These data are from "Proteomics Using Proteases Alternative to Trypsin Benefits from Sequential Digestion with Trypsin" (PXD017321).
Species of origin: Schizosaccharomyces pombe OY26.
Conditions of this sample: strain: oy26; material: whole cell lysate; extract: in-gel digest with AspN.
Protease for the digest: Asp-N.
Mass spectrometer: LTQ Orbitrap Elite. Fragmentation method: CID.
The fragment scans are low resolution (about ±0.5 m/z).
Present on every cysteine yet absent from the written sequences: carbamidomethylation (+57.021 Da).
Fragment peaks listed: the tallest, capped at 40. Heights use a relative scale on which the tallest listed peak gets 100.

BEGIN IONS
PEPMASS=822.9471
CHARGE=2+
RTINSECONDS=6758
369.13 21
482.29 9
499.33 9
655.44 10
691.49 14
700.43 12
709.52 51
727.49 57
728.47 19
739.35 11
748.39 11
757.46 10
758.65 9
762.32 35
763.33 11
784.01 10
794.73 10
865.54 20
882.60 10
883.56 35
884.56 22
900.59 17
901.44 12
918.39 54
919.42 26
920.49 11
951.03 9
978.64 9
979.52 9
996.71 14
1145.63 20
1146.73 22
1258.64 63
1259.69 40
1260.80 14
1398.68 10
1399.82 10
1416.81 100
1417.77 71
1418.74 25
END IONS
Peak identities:
  727.49 y7
  883.56 y9 +GV
  996.71 y10 +L
  762.32 b6
  918.39 b8 +GV
  1145.63 b10 +KV
  1258.64 b11 +L
  1416.81 b13 +GT
  757.46 b14^2+ +P
  369.13 y4-H2O
  482.29 y5-H2O
  865.54 y9-H2O
  978.64 y10-H2O
  1398.68 b13-H2O
  1399.82 b13-NH3
  728.47 y7 isotope
  763.33 b6 isotope
  884.56 y9 isotope
  919.42 b8 isotope
  1259.69 b11 isotope
  1417.77 b13 isotope
Possible sequences: {"DEFEQLGVKVLGTPI": 0.99}
PTMs: none
Formula: C75H121N17O24
Calculated mass: 1643.8770 Da
Explained intensity: 70%
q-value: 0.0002
Source protein: Multifunctional protein ura1 (ura1, Q09794)
Organism: Schizosaccharomyces pombe